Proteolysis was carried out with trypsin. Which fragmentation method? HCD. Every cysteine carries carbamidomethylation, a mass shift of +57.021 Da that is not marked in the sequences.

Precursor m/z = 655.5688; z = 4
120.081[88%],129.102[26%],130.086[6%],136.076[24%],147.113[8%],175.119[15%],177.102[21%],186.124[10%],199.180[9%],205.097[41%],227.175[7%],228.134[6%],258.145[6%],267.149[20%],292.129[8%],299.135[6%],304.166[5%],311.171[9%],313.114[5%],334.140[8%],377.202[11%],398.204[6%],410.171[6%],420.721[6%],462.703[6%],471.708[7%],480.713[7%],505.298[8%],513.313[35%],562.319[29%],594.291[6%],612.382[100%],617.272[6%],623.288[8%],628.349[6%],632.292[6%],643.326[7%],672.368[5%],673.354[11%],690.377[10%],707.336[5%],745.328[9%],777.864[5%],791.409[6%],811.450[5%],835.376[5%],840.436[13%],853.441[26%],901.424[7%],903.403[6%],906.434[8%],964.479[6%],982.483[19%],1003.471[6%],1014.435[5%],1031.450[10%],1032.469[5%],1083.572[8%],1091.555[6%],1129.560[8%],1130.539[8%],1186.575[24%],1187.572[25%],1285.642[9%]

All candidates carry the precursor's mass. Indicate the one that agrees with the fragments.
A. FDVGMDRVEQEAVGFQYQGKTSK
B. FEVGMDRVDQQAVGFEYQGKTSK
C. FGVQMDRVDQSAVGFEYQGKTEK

Answer: C (FGVQMDRVDQSAVGFEYQGKTEK). How many b and y ions match? 2 for A, 2 for B and 14 for C.

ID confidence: 0.99
Labelled peaks: 120.081 F immonium, 129.102 y1-H2O, 130.086 y1-NH3, 136.076 Y immonium, 147.113 y1, 177.102 a2, 186.124 int. GK, 205.097 b2, 228.134 int. VQ, 258.145 y2-H2O, 292.129 int. YQ, 304.166 b3, 334.140 int. GFE, 377.202 y3, 505.298 y4, 562.319 y5, 623.288 b11-H2O++, 632.292 b11++, 643.326 y11++, 672.368 y6-H2O, 673.354 y6-NH3, 690.377 y6, 853.441 y7, 964.479 y8-H2O, 982.483 y8, 1129.560 y9, 1186.575 y10, 1187.572 y10 isotope, 1285.642 y11